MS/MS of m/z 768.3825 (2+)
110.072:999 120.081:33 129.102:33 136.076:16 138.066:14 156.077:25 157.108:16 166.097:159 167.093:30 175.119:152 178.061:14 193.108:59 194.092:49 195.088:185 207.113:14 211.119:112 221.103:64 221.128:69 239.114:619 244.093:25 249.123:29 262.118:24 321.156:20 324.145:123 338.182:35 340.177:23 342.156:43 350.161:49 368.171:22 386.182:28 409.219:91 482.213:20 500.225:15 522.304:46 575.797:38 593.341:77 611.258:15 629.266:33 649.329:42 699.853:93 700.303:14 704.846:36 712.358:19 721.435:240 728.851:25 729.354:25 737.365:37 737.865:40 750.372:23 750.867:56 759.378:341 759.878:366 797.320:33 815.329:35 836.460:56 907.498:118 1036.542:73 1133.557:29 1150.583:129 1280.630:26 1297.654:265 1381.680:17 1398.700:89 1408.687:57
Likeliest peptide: HTFNEADKAIAYR
Assignment confidence: 99%
Modified residues: none
Formula: C68H102N20O21
Theoretical neutral mass: 1534.7528 Da
Mass error: -1.6 ppm
Matched intensity: 80%
Measured neutral mass: 1534.750 Da
Peptide ends: one end was not made by the enzyme
Order not fixed by the main ion series: none
Fragment annotation:
110.072 immonium H
239.114 b2
759.878 prec-H2O²⁺ M+1
759.378 prec-H2O²⁺
1297.654 y11
721.435 y6
175.119 y1
1150.583 y10
907.498 y8
211.119 a2
699.853 y12²⁺
409.219 y3
1398.700 y12
593.341 y5
1036.542 y9
221.128 int TF-CO
221.103 b2-H2O
836.460 y7
522.304 y4
649.329 y11²⁺
575.797 y10²⁺
338.182 y2
815.329 b7
629.266 b5
120.081 immonium F
797.320 b7-H2O
249.123 int TF
1133.557 y10-NH3
386.182 b3
1280.630 y11-NH3
244.093 int NE
262.118 int FN
368.171 b3-H2O
321.156 y2-NH3
482.213 b4-H2O
1381.680 y12-NH3
136.076 immonium Y
157.108 y1-H2O
500.225 b4
611.258 b5-H2O
700.303 b6

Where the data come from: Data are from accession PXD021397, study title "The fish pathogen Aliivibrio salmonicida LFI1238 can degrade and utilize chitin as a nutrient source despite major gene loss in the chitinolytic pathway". Species: Aliivibrio salmonicida LFI1238. Recorded for this sample: strain: LFI1238; medium: minimal medium with 1% beta-chitin as sole carbon source; time: mid-exponential phase. Protease for the digest: trypsin. The instrument in this experiment was Q Exactive; ions were fragmented by HCD.